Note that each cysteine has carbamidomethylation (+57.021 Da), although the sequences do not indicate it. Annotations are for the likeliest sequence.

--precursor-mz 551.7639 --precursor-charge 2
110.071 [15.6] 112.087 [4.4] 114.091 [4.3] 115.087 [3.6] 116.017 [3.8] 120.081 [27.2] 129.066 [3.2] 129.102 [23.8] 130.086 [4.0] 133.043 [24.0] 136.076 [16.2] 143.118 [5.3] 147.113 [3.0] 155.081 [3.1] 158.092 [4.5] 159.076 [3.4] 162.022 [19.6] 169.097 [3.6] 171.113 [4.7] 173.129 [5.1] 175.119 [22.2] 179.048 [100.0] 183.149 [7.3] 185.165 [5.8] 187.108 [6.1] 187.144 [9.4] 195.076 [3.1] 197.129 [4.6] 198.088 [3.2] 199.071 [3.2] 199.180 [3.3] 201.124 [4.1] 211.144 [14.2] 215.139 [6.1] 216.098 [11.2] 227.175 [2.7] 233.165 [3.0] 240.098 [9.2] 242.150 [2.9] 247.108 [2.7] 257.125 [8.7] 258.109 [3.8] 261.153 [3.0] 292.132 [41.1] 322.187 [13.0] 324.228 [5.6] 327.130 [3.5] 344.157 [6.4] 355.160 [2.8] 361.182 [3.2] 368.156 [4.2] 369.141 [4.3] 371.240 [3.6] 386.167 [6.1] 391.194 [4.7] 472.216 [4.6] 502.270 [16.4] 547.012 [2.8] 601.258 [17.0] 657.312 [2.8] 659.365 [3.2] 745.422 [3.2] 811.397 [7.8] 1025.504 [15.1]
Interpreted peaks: 179.048: y1, 292.132: y2, 502.270: y4, 216.098: b2, 344.157: b3, 472.216: b4, 601.258: b5, 811.397: b7, 198.088: b2-18, 199.071: b2-17, 327.130: b3-17, 324.228: internal PLL, 355.160: internal QEP, 368.156: internal QQE-18, 386.167: internal QQE, 133.043: imm(C(cam))
Proposed sequence: SQQQEPLLC [99%]
Elemental formula: C45H75N13O17S
Intensity explained: 43%
Bonds covered: 6 of 8
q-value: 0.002
Specificity: one end was not made by the enzyme
Order not fixed by the main ion series: S1-Q2, P6-L7

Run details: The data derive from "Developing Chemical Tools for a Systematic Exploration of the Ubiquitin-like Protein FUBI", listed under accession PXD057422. organism=Homo sapiens. Protease used: trypsin. Run on Orbitrap Exploris 480. Fragment m/z values are singly charged equivalents where a charge could be assigned, and as recorded otherwise.